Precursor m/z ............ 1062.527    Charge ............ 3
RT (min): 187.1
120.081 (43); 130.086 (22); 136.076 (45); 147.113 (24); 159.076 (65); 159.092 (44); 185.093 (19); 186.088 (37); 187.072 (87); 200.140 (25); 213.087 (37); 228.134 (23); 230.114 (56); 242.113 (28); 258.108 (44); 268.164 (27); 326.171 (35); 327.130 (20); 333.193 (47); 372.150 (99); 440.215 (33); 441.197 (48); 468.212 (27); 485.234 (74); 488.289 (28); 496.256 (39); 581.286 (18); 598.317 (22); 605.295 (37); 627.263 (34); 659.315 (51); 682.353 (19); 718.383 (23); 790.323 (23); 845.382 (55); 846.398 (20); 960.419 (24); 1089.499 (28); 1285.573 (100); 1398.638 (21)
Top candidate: DAANILTNFEIVVSATQLPDLDGEYYWK
Conf.: probable, 90%
Formula: C146H217N33O47; Calculated mass: 3184.5605 Da; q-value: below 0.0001; From protein: Ribosome maturation factor RimM (rimM, B4EUW5); Order not shown by the fragments: D1-A2, T7-Q17, P19-L21, G23-E24
Interpreted peaks:
120.081 (43) immonium F; 130.086 (22) y1-NH3; 136.076 (45) immonium Y; 147.113 (24) y1; 159.076 (65) a2; 159.092 (44) immonium W; 185.093 (19) int. PD-CO; 186.088 (37) int. AN; 187.072 (87) b2; 200.140 (25) int. NI-CO; 213.087 (37) int. PD; 228.134 (23) int. NI; 230.114 (56) a3; 242.113 (28) ?; 258.108 (44) b3; 268.164 (27) ?; 326.171 (35) int. LPD; 327.130 (20) ?; 333.193 (47) y2; 372.150 (99) b4; 440.215 (33) ?; 441.197 (48) int. PDLD; 468.212 (27) b5-NH3; 485.234 (74) b5; 488.289 (28) ?; 496.256 (39) y3; 581.286 (18) b6-NH3; 598.317 (22) b6; 605.295 (37) ?; 627.263 (34) int. PDLDGE; 659.315 (51) y4; 682.353 (19) ?; 718.383 (23) ?; 790.323 (23) ?; 845.382 (55) y6; 846.398 (20) ?; 960.419 (24) y7; 1089.499 (28) ?; 1285.573 (100) y10; 1398.638 (21) y11

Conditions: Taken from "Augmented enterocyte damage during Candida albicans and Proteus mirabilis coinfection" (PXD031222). Organisms in this study: Candida albicans and Proteus mirabilis HI4320. Sample details: strain: HI4320; medium: KBM cell culture medium; treatment: none (unconditioned medium); time: 5 h. Protein digestion was performed with trypsin. The experiment used Q Exactive HF as its mass spectrometer.